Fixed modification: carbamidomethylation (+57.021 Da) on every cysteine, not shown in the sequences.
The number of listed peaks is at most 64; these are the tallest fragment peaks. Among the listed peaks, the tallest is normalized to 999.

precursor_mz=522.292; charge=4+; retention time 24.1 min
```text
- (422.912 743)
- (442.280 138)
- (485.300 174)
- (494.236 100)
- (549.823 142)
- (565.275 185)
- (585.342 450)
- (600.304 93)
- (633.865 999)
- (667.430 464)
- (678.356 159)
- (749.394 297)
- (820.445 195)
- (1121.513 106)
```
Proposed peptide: NLHEALAAPAESSKPKPGIR
Confidence: 0.99
Runners-up: none in contention
Molecular formula: C91H152N28O28; Theoretical neutral mass: 2085.1331 Da; Share of listed intensity explained: 98%; From protein: Protein METHYLENE BLUE SENSITIVITY 2 (MBS2, Q9FFD8); Order not shown by the fragments: N1-E4, S12-K14, P15-K16, P17-R20
Interpreted peaks:
633.865 → y12 2+
422.912 → y12 3+
667.430 → y6
585.342 → y11 2+
749.394 → b7
820.445 → b8
565.275 → b5
485.300 → y9 2+
678.356 → b6
549.823 → y10 2+
442.280 → y4
494.236 → b4
600.304 → internal PAESSK

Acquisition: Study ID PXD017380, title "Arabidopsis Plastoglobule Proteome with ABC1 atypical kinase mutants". The biological material was derived from Arabidopsis thaliana. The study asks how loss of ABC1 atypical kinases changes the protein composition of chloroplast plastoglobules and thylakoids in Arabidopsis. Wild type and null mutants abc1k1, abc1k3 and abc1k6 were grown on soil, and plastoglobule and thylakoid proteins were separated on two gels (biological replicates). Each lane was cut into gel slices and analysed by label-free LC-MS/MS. The sample: strain: Col-0; time: 2.5 weeks growth; medium: soil, 16 hour photoperiod. Proteins were proteolysed with trypsin. MS instrument: Q Exactive.